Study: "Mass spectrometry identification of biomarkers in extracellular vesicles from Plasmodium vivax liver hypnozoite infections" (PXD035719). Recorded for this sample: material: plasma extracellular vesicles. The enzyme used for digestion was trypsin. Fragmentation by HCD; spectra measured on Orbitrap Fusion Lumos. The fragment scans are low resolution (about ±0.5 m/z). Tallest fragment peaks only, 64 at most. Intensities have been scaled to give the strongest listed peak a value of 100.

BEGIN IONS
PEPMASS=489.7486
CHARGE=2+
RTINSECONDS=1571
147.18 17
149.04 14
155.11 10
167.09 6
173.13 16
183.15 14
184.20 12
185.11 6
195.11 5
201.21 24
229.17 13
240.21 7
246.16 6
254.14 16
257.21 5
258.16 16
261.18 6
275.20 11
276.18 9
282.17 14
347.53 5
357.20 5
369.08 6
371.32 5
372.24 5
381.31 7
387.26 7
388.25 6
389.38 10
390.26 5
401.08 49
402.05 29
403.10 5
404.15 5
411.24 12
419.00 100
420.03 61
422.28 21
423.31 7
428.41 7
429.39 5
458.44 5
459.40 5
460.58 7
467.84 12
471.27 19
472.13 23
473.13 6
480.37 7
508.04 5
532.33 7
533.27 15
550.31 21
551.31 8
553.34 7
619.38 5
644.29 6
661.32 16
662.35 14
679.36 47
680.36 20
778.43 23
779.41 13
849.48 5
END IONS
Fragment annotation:
mz,ion
147.18,y1
275.20,y2
422.28,y3
550.31,y4
679.36,y5
778.43,y6
849.48,y7
201.21,b2
257.21,y2-18
258.16,y2-17
532.33,y4-18
533.27,y4-17
661.32,y5-18
183.15,b2-18
282.17,b3-18
411.24,b4-18
173.13,a2
423.31,y3 iso1
551.31,y4 iso1
680.36,y5 iso1
779.41,y6 iso1
Proposed sequence: EAVEQFQK
How sure: 99%
Formula: C43H67N11O15; Mass error: +0.9 ppm; Bond coverage: 7 of 7; Neutral mass: 977.483 Da